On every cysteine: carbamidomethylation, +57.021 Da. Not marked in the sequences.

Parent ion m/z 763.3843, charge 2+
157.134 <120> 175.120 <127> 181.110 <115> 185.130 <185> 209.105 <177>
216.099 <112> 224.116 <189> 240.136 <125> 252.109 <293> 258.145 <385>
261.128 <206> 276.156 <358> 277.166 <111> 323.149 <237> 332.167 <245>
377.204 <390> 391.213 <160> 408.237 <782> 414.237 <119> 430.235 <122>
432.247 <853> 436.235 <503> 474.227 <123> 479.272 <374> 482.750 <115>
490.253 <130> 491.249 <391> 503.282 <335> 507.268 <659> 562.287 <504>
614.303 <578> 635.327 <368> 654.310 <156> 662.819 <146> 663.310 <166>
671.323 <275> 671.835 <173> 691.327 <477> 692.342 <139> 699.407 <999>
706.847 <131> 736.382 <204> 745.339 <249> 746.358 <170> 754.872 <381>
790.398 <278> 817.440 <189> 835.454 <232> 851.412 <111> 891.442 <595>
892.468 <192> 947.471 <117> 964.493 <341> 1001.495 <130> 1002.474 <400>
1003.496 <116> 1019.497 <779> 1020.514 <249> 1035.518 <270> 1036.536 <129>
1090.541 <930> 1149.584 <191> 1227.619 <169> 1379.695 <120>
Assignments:
mz,ion
276.156,y2 +EK
377.204,y3 +T
491.249,y4 +N
562.287,y5 +A
691.327,y6 +E
790.398,y7 +V
891.442,y8 +T
1019.497,y9 +Q
1090.541,y10 +A
1227.619,y11 +H
614.303,y11^2
671.323,y12^2 +N
706.847,y13^2 +A
185.130,b2 +LA
436.235,b4 +NH
507.268,b5 +A
635.327,b6 +Q
736.382,b7 +T
835.454,b8 +V
964.493,b9 +E
482.750,b9^2
1035.518,b10 +A
1149.584,b11 +N
258.145,y2-H2O
474.227,y4-NH3
1001.495,y9-H2O
1002.474,y9-NH3
662.819,y12-NH3^2
817.440,b8-H2O
947.471,b9-NH3
157.134,a2
408.237,a4
479.272,a5
754.872,parent-NH3^2
181.110,internal HA-CO
209.105,internal HA
216.099,internal NT
224.116,internal NH-CO
252.109,internal NH
323.149,internal ANH
Peptide call: LANHAQTVEANTEK (very strong)
PTMs: none
Calculated monoisotopic mass: 1524.7532 Da
Matched intensity: 71%
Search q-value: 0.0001
Precursor neutral mass: 1524.754 Da
Order not fixed by the main ion series: E13-K14

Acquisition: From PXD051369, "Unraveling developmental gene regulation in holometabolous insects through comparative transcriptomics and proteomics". This sample is of Bombyx mori origin. Recorded for this sample: material: whole animal; time: egg, freshly laid (white); stage: egg. The peptides come from proteins digested with trypsin. Peptides were fragmented with HCD and the spectra were recorded on Orbitrap Exploris 480.